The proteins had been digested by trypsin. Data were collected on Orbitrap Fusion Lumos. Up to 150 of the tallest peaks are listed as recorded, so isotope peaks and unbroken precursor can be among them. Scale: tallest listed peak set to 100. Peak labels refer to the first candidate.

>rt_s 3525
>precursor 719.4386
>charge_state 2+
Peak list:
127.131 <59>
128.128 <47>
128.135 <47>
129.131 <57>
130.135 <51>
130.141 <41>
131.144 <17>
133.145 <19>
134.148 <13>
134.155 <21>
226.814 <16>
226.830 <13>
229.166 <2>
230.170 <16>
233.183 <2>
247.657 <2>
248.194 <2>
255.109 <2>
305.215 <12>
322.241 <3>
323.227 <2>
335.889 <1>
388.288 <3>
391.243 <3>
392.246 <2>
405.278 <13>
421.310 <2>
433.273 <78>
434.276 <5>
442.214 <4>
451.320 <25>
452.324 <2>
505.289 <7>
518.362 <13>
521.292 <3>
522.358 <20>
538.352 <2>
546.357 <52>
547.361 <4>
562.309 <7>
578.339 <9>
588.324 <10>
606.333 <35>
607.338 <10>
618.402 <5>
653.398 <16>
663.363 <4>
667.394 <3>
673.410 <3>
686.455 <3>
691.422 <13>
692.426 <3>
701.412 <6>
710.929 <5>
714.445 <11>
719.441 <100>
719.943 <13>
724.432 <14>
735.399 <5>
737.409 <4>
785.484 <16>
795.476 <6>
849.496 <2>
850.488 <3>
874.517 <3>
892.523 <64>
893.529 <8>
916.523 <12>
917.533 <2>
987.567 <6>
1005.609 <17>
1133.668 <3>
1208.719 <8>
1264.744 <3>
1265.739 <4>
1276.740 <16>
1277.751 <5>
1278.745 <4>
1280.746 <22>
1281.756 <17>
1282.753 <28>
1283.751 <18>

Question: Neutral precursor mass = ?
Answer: The expression (m/z − 1.00728) × 2 evaluates to 1436.863 Da.

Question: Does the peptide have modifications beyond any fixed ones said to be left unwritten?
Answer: Modified: yes (a TMTpro tag on the N-terminus and a TMTpro tag on K8).

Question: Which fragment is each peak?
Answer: 451.32 -> y1 +K[TMTpro] | 522.36 -> y2 +A | 653.40 -> y3 +M | 724.43 -> y4 +A | 795.48 -> y5 +A | 892.52 -> y6 +P | 1005.61 -> y7 +L | 433.27 -> b1 +[TMTpro]-Q | 546.36 -> b2 +L | 714.45 -> b4 +PA | 785.48 -> b5 +A | 916.52 -> b6 +M | 987.57 -> b7 +A | 405.28 -> a1 | 518.36 -> a2 | 686.46 -> a4 | 710.93 -> p-NH3 2+ | 719.44 -> p 2+ | 442.21 -> PAAMA internal | 305.22 -> whole tag | 127.13 -> tag reporter | 128.13 -> tag reporter | 128.14 -> tag reporter | 129.13 -> tag reporter | 130.14 -> tag reporter | 130.14 -> tag reporter | 131.14 -> tag reporter | 133.15 -> tag reporter | 134.15 -> tag reporter | 134.16 -> tag reporter | 434.28 -> b1 isotope | 452.32 -> y1 isotope | 547.36 -> b2 isotope | 719.94 -> p 2+ isotope | 893.53 -> y6 isotope | 917.53 -> b6 isotope

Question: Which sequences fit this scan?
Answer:
1) [TMTpro]-QLPAAMAK[TMTpro] 99%